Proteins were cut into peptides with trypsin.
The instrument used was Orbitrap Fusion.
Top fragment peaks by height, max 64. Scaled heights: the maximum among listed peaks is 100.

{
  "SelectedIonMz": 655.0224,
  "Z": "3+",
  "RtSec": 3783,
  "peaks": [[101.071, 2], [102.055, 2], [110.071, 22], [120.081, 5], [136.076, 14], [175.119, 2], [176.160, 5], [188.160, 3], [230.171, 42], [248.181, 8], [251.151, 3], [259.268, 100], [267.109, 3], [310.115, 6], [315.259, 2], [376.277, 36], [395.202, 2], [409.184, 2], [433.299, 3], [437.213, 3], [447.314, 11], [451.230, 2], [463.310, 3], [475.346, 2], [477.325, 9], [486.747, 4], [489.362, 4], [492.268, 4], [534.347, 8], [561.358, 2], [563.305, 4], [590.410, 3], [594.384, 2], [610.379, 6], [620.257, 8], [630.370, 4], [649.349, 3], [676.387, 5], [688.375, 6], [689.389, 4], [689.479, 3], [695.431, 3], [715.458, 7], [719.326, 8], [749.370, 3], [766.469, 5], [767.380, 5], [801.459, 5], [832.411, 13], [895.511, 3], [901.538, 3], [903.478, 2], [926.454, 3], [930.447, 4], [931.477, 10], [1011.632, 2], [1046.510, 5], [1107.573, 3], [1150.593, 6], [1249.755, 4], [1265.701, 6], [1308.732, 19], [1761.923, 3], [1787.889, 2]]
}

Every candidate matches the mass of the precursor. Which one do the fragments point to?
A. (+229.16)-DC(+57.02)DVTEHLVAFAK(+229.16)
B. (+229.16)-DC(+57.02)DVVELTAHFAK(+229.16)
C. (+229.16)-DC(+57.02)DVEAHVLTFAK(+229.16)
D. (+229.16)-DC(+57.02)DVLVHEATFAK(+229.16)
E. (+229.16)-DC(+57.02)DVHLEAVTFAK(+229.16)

Option D. Totals of matched b and y ions: 5 for A, 5 for B, 6 for C, 10 for D and 6 for E.

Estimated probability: 90%
Ions assigned:
  102.055 imm E
  110.071 imm H
  120.081 imm F
  230.171 tag ion
  376.277 y1
  437.213 internal VHEA
  447.314 y2
  594.384 y3
  620.257 b3
  649.349 precursor-NH3+++
  695.431 y4
  719.326 b4
  766.469 y5
  832.411 b5
  895.511 y6
  903.478 a6
  931.477 b6